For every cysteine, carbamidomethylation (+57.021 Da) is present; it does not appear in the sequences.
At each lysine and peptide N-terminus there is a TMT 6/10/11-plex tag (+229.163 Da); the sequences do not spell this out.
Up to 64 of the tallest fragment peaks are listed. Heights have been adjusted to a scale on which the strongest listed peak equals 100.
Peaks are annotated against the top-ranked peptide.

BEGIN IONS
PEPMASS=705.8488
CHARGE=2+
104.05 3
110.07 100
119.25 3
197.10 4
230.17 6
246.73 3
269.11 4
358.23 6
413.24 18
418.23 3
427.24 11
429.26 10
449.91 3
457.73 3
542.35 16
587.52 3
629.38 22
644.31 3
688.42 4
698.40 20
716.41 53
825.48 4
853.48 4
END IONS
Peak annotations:
mz,ion
358.23,b1
429.26,b2
542.35,b3
629.38,b4
716.41,b5
853.48,b6
427.24,b6^2+
698.40,b5-18
418.23,b6-18^2+
644.31,b10-18^2+
688.42,a5
825.48,a6
269.11,internal-HM
104.05,immonium M
110.07,immonium H
230.17,tag ion
What it could be:
- QALSSHMYSAS, 98%
Modifications: only the fixed ones; Formula: C57[13C]4H96N15[15N]O20S; Precursor mass error: +1.3 ppm; Bond coverage: 6 of 10; Protein match: Mitotic checkpoint serine/threonine-protein kinase BUB1 (BUB1, O43683); Residues: 664-674; Neutral mass: 1409.683 Da; Residues the ladder does not order: M7-S11

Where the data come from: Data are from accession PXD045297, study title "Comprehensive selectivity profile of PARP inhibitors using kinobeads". Sample origin: Homo sapiens. Proteolytic enzyme: trypsin.